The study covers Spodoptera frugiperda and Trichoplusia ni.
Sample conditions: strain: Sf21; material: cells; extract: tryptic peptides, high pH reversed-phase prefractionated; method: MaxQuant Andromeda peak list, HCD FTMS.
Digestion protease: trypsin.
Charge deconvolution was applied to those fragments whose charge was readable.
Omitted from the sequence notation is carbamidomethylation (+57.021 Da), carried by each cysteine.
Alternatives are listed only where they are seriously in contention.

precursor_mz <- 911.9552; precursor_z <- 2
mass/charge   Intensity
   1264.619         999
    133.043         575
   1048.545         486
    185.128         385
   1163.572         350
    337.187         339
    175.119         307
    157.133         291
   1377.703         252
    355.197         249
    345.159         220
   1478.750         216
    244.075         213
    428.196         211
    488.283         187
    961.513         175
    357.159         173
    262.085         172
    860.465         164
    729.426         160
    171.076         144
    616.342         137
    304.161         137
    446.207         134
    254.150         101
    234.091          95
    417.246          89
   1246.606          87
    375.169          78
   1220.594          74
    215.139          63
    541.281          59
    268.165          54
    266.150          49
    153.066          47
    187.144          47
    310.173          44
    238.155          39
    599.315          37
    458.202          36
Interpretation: ALCTITDSTMLQAIER, high, 99%
Bonds covered: 14 of 15
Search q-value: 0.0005
Assigned peaks:
ion	m/z
y1	175.12
y2	304.16
y3	417.25
y4	488.28
y5	616.34
y6	729.43
y7	860.47
y8	961.51
y9	1048.55
y10	1163.57
y11	1264.62
y12	1377.70
y13	1478.75
b2	185.13
b3	345.16
b4	446.21
y5-NH3	599.32
y11-H2O	1246.61
b4-H2O	428.20
b5-H2O	541.28
a2	157.13
internal TI-CO	187.14
internal TI	215.14
internal CT-CO	234.09
internal CT-H2O	244.08
internal CT	262.09
internal LCT-H2O	357.16
internal LCT	375.17
immonium C(cam)	133.04